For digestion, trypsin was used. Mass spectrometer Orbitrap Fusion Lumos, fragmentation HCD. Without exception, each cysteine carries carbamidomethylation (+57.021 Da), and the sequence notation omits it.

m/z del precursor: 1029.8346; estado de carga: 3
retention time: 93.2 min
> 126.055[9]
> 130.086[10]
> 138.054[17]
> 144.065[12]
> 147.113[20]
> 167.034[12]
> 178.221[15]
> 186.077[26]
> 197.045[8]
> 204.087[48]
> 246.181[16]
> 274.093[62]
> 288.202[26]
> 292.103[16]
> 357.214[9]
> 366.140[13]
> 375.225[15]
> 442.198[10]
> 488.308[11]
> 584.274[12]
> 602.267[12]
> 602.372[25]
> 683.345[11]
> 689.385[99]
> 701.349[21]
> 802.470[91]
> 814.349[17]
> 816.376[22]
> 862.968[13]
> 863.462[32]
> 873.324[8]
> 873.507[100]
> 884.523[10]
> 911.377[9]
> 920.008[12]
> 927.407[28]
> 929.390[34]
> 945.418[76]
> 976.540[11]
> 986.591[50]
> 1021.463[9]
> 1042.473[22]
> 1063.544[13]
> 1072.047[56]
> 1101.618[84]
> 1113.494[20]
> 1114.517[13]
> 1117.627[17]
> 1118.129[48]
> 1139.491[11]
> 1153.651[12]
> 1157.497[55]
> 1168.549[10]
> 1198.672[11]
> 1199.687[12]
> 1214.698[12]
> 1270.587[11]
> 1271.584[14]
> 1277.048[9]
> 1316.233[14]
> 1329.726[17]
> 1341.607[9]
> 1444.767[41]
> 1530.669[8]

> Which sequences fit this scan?
LSQSGEVDEPAGTDSGLDDLDLALSNLEVK [confident]

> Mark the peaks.
147.113 y1; 246.181 y2; 375.225 y3; 488.308 y4; 689.385 y6; 802.470 y7; 873.507 y8; 986.591 y9; 1101.618 y10; 1214.698 y11; 1329.726 y12; 1444.767 y13; 1072.047 y21^2; 701.349 b7; 816.376 b8; 945.418 b9; 1042.473 b10; 1271.584 b13; 1530.669 b16; 130.086 y1-NH3; 357.214 y3-H2O; 584.274 b6-H2O; 927.407 b9-H2O; 442.198 internal PAGTD